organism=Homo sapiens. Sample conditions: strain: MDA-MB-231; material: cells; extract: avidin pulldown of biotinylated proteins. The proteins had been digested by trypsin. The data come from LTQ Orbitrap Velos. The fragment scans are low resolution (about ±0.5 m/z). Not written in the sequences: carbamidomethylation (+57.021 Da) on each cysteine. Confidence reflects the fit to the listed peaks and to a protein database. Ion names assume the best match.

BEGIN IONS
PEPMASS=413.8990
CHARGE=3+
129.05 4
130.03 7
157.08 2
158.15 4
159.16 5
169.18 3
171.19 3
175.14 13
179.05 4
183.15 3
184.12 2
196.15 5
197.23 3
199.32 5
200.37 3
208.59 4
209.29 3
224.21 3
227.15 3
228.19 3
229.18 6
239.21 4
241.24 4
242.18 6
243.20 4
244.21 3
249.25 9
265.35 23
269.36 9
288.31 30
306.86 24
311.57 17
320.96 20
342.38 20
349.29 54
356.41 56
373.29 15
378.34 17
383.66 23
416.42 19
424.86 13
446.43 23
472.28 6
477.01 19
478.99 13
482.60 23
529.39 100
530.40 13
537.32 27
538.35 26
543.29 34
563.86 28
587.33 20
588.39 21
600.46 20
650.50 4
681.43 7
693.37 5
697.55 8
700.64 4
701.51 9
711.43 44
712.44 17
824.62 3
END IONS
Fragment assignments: y1 +R at 175.14; y2 +I at 288.31; y3 +Q at 416.42; y4 +L at 529.39; y4(2+) at 265.35; y5 +A at 600.46; y6 +P at 697.55; y6(2+) at 349.29; b4 at 543.29; b5(2+) +P at 320.96; b6 +A at 711.43; b6(2+) at 356.41; b7 +L at 824.62; y1-NH3 at 158.15; b6-H2O at 693.37; a2 at 242.18; b8(2+) or y8-H2O(2+) at 477.01; immonium W at 159.16; y4 13C at 530.40; b6 13C at 712.44
Peptide: [Delta:H(2)C(2)]-DKWSPALQIR
ID confidence: 75%
Alternatives: another sequence or form (confidence 25%)
Precursor neutral mass: 1238.675 Da